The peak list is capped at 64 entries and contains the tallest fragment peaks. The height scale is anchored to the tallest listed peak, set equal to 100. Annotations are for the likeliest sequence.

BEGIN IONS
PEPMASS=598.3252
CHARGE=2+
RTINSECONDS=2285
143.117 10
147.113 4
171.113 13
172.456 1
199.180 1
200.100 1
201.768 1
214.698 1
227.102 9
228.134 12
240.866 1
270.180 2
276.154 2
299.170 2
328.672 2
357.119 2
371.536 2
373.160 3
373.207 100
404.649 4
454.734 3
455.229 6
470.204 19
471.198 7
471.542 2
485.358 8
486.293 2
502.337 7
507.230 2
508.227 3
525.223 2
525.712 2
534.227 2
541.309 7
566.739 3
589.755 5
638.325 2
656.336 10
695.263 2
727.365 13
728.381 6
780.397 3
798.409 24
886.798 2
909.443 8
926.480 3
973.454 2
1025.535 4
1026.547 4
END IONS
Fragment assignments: 147.113 [y1 +K], 541.309 [y5], 656.336 [y6 +N[+0.9840]], 328.672 [y6++], 798.409 [y8 +AA], 1025.535 [y10 +VQ], 171.113 [b2 +AV], 270.180 [b3 +V], 780.397 [y8-H2O], 909.443 [y9-NH3], 454.734 [y9-H2O++], 455.229 [y9-NH3++], 143.117 [a2], 299.170 [int. VQA], 1026.547 [y10 iso1]
Best hit: AVVQAAN[+0.9840]GHTVK
Confidence: high, 99%
PTMs: deamidation on N7
Monoisotopic mass: 1194.6357 Da
Explained intensity: 30%
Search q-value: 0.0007
Protein match: Deoxyribose-phosphate aldolase (deoC, Q6MGR8)
Protein positions: 111-122
Protein's organism: Bdellovibrio bacteriovorus
Measured neutral mass: 1194.636 Da
Order taken from the database: A1-V2, G8-V11

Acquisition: Sample details: organism: Bdellovibrio bacteriovorus; material: cells; extract: whole cell extract; method: Q Exactive, HCD, 120 min gradient. Peptides were generated by digestion with trypsin. Frag. method: HCD.